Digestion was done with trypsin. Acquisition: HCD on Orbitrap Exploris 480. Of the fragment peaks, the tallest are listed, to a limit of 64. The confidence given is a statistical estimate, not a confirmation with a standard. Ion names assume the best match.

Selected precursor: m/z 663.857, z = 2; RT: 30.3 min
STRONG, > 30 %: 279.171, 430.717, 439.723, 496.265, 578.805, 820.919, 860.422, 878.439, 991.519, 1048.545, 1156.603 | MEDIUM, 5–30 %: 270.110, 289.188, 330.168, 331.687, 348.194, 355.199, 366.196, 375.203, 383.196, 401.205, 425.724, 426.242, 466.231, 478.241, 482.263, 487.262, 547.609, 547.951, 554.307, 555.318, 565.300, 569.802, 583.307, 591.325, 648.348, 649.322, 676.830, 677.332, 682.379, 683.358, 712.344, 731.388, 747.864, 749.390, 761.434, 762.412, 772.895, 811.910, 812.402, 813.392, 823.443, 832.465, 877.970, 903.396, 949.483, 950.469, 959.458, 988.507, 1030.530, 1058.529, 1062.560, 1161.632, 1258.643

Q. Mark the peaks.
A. 279.171 y2 +LF, 988.507 y9, 1156.603 y11 +PA, 578.805 y11++, 648.348 b7, 761.434 b8 +L, 832.465 b9 +A, 1048.545 b11 +SE, 1161.632 b12 +L, 569.802 y11-H2O++, 1030.530 b11-H2O

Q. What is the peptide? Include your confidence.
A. VAPATAHLASELF
Reliability: very high, 99%

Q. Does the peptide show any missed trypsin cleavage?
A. None were missed.

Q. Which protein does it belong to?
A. Pyruvate carboxylase (pyc, Q1D5L2), residues 566 to 578.

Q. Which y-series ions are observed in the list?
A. y2, y9 and y11.

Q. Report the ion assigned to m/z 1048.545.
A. For m/z 1048.545, the assignment is b11: the first 11 residues (VAPATAHLASE), charge 1+.